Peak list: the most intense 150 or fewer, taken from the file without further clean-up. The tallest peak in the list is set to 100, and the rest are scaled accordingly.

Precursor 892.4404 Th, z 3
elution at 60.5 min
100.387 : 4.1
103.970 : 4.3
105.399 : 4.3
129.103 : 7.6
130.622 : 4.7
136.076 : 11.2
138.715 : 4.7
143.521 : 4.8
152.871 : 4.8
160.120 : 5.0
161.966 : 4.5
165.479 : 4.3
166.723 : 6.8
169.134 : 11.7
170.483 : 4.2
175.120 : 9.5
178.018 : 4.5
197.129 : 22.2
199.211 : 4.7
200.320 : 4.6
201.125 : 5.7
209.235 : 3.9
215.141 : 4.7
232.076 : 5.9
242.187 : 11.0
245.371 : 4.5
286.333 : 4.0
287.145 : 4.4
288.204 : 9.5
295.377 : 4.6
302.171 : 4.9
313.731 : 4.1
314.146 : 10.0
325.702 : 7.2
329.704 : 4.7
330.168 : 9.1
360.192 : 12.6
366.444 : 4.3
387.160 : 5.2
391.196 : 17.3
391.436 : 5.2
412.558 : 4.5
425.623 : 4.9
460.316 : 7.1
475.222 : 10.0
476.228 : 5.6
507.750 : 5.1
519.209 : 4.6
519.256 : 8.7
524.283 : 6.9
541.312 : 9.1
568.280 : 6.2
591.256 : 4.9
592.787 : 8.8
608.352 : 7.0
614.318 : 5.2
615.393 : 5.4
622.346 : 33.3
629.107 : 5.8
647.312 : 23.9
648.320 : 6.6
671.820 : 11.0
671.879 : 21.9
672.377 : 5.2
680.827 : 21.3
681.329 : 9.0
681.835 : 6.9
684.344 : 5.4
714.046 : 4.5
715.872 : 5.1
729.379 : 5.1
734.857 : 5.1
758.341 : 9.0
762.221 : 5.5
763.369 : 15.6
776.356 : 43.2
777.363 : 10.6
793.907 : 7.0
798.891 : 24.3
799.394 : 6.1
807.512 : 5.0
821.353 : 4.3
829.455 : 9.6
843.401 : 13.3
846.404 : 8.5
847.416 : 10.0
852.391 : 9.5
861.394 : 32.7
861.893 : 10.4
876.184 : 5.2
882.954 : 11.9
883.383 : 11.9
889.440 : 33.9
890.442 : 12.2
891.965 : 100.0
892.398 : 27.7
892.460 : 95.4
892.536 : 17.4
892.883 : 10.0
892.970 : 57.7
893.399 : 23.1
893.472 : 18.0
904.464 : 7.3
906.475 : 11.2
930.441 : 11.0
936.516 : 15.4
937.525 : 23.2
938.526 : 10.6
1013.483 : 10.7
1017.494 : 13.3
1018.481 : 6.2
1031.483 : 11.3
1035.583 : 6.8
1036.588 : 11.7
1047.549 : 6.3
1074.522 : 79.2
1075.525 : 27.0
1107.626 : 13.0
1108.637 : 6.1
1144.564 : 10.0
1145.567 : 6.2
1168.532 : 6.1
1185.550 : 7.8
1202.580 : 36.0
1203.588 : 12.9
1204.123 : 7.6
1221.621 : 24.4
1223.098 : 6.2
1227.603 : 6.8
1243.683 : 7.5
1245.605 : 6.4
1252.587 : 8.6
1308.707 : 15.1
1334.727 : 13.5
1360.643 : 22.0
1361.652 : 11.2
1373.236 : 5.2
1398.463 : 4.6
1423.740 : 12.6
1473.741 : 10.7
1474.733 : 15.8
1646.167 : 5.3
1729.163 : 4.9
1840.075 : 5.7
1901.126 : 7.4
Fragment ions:
175.120,y1 +R
391.196,y3 +SE
519.256,y4 +Q
647.312,y5 +Q
776.356,y6 +E
889.440,y7 +I
1017.494,y8 +Q
1074.522,y9 +G
1202.580,y10 +Q
568.280,b5
843.401,b7 +FQ
930.441,b8 +S
1031.483,b9 +T
1144.564,b10 +L
1245.605,b11 +T
1360.643,b12 +D
680.827,b12^2
1473.741,b13 +I
758.341,y6-H2O
1185.550,y10-NH3
592.787,y10-H2O^2
1227.603,b11-H2O
671.820,b12-H2O^2
215.141,a2
302.171,internal-ITS
314.146,internal-QGQ
330.168,internal-LTD
648.320,y5 M+1
681.329,b12^2 M+1
681.835,b12^2 M+2
777.363,y6 M+1
890.442,y7 M+1
1075.525,y9 M+1
1145.567,b10 M+1
1203.588,y10 M+1
1361.652,b12 M+1
1474.733,b13 M+1
Best hit: EITSHFQSTLTDIQGQIEQQSER
Chance of being right: 99%
Modified residues: none
Calculated monoisotopic mass: 2674.2835 Da
Error: +5.9 ppm
Bonds covered: 16 of 22
Protein: Beta-taxilin (TXLNB, Q8N3L3)
Organism: Homo sapiens
Neutral mass: 2674.299 Da
Residues whose order the peaks leave open: E1-H5, F6-Q7, S21-E22

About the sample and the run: Biological source: Homo sapiens. Recorded for this sample: clinical group: histologically normal; time: adult; material: heart; extract: basic reversed-phase peptide fractionation; method: basic reversed-phase fractionation, LTQ Orbitrap Velos; fraction: 24. Enzyme used for proteolysis: trypsin. The method of fragmentation was HCD.